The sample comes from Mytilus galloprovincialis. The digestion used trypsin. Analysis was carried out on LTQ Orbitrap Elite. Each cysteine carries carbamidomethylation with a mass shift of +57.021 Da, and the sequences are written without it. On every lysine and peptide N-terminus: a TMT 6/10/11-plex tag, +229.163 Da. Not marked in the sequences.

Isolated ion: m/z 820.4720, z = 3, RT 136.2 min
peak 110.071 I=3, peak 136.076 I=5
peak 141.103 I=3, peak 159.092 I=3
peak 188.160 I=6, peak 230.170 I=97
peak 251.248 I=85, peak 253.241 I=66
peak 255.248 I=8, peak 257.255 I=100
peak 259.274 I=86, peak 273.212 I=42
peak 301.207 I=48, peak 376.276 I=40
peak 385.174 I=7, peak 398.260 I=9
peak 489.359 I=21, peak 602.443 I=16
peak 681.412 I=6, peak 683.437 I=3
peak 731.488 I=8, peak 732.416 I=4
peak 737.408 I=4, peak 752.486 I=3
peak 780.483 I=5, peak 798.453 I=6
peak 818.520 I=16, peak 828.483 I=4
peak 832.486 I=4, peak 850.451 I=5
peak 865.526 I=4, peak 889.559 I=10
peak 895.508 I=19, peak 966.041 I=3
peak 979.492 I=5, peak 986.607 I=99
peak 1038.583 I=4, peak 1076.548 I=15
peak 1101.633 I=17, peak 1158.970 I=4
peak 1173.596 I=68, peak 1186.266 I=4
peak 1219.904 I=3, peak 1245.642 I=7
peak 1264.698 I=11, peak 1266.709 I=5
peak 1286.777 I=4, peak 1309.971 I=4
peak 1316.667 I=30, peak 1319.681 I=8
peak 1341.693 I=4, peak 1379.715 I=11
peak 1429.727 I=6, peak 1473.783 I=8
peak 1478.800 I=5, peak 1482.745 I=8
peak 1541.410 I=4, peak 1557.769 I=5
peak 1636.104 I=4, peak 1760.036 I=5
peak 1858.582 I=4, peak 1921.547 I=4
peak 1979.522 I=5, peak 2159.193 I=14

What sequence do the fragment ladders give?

The neutral mass calculated from the precursor m/z 820.4720 and charge 3+ is 2458.394 Da.

With water plus a proton (19.018) as the starting point, the y ladder from the C-terminus reads:
y1 376.276: +357.258 = K(+229.16)
y2 489.359: +113.083 = L/I
y3 602.443: +113.084 = L/I
y4 731.488: +129.045 = E
y5 818.520: +87.032 = S
y6 889.559: +71.039 = A
y7 986.607: +97.048 = P
y8 1101.633: +115.026 = D
y9 1264.698: +163.065 = Y
y10 1379.715: +115.017 = D
y11 1478.800: +99.085 = V
y? 2159.193: +680.393 = an unread stretch
What remains between the final y ion and the whole peptide (MH+)? 300.21 = A with the terminal +229.16

b series, N-terminal residue first, counted from a proton (1.007):
b1 301.207: +300.200 = A with the terminal +229.16
b2 398.260: +97.053 = P
b? 1473.783: +1075.523 = an unread stretch

Given the precursor mass, the b ion at 398.260 and the y ion at 1478.800 break bonds that are 583.35 apart: an unread stretch

The steps fix AP{583.35}VDYDPASELLK, where a mass stands for residues that they leave open. Mass does not tell L from I, so L stands for either.

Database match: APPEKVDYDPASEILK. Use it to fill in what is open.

583.35: PEK(+229.16), 583.353 by calculation
The peptide's calculated mass is 2458.393 Da.

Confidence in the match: 99%
Peak annotations: 136.08 is Imm-Y, 230.17 is tag ion, 273.21 is a1, 301.21 is b1, 376.28 is y1, 385.17 is int. PASE, 398.26 is b2, 489.36 is y2, 602.44 is y3, 681.41 is int. PPEK, 731.49 is y4, 737.41 is b9++, 780.48 is int. PPEKV, 798.45 is int. PEKVD, 818.52 is y5, 889.56 is y6, 895.51 is int. PPEKVD, 986.61 is y7, 1101.63 is y8, 1264.70 is y9, 1379.72 is y10, 1473.78 is b9, 1478.80 is y11, 2159.19 is y15